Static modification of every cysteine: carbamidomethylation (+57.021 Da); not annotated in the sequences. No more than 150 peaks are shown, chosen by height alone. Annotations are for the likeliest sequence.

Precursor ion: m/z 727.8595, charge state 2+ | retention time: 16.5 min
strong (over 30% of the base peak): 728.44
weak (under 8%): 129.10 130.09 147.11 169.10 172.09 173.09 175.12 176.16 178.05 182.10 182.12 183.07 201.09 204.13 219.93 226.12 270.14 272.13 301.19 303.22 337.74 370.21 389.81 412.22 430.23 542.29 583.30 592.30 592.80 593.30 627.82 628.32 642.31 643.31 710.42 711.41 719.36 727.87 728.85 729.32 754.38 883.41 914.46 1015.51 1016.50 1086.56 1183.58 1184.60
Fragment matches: y12++ at 592.30 | y3 at 301.19 | y12++ isotope at 592.80 | b2 at 201.09 | y10 at 1015.51 | y6 at 642.31 | y1-H2O at 129.10 | y13++ at 627.82 | a2 at 173.09 | y9 at 914.46 | y12++ 2nd isotope at 593.30 | int AP at 169.10 | y1 at 147.11 | y11 at 1086.56 | y4-H2O at 412.22 | int PAT at 270.14 | y2 at 204.13 | y12-H2O++ at 583.30 | int GSKP at 370.21 | int PATGSK at 542.29 | b3 at 272.13 | y4 at 430.23 | y13++ isotope at 628.32 | y6 isotope at 643.31 | b2-H2O at 183.07 | y1-NH3 at 130.09
Call: EAAPATGSKPDEPGK, 0.99
PTMs: none; Formula: C61H99N17O24; Share of listed intensity explained: 21%; Bonds covered: 10 of 14; Protein: Neuromodulin (GAP43, P17677); Residues: 89-103; Neutral mass: 1453.704 Da; Specificity: one end was not made by the enzyme

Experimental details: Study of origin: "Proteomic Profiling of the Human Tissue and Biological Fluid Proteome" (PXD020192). Organism: Homo sapiens. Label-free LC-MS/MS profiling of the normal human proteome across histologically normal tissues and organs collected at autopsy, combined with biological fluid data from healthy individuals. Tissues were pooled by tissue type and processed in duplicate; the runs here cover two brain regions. Sample details: material: frontal cortex; clinical group: normal. Protease: trypsin. Fragmentation by HCD; spectra measured on Q Exactive HF.